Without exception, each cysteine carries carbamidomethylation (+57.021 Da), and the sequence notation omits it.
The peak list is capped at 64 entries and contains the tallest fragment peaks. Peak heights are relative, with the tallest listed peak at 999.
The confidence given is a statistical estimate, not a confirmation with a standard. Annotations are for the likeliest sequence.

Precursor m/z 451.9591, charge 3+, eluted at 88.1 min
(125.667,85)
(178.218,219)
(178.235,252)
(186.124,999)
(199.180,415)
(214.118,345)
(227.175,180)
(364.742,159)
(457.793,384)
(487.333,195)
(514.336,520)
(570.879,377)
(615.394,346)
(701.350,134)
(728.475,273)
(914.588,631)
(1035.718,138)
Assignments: {"487.333": "y4", "615.394": "y5", "728.475": "y6", "364.742": "y6++", "914.588": "y8", "457.793": "y8++", "514.336": "y9++", "570.879": "y10++", "214.118": "b2", "186.124": "a2", "199.180": "internal LI-CO", "227.175": "internal LI"}
Proposed peptides:
- NVLISVLQAIRK | near certain
Mods: none
Calculated monoisotopic mass: 1352.8504 Da
Error: +3.8 ppm
Bond coverage: 6 of 11
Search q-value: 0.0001
From protein: Cytoplasmic FMR1-interacting protein 2 (Cyfip2, Q5SQX6)
Location: 504-515
Measured neutral mass: 1352.855 Da
Order taken from the database: N1-V2, S5-V6, A9-K12

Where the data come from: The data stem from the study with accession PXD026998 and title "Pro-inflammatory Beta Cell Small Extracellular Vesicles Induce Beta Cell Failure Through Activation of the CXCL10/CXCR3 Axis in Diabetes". Species: Mus musculus. The sample: strain: MIN6; material: small extracellular vesicles from beta cells; treatment: pro-inflammatory cytokines. The protease used was trypsin. Mass spectrometer: Orbitrap Fusion Lumos. Fragmentation method: HCD.